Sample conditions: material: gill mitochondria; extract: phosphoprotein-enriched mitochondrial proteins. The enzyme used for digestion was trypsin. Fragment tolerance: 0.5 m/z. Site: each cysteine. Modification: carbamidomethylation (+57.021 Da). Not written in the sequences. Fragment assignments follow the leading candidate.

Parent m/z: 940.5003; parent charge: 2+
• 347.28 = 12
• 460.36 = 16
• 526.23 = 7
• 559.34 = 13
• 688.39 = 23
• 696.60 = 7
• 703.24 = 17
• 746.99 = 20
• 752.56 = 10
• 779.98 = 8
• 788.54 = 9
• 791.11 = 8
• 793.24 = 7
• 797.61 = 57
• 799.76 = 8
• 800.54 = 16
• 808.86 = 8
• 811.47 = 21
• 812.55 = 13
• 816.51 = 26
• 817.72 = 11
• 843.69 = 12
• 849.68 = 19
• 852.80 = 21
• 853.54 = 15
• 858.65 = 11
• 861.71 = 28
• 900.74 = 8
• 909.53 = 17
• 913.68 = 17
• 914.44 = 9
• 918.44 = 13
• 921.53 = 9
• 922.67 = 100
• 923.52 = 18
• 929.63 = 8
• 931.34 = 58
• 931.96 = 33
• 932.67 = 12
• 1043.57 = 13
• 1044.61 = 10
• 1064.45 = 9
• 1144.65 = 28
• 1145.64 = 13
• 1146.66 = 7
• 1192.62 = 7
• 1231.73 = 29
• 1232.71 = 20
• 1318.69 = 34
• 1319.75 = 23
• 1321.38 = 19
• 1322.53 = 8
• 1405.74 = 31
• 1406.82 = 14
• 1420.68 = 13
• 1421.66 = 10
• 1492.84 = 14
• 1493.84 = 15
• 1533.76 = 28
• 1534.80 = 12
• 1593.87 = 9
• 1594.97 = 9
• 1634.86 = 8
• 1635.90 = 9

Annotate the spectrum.
347.28 y3
460.36 y4
559.34 y5
688.39 y6
746.99 y14++
797.61 y15++
816.51 y7
861.71 y16++
929.63 y8
931.34 p-H2O++
1043.57 y9
1044.61 y9 iso1
1064.45 b11
1144.65 y10
1145.64 y10 iso1
1192.62 b12
1231.73 y11
1232.71 y11 iso1
1318.69 y12
1319.75 y12 iso1
1405.74 y13
1406.82 y13 iso1
1420.68 b14
1421.66 b14 iso1
1492.84 y14
1493.84 y14 iso1
1533.76 b15
1534.80 b15 iso1
1593.87 y15
1594.97 y15 iso1
1634.86 b16
1635.90 b16 iso1

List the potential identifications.
GTQTSSSSTNLKEVLTVK, probability 0.99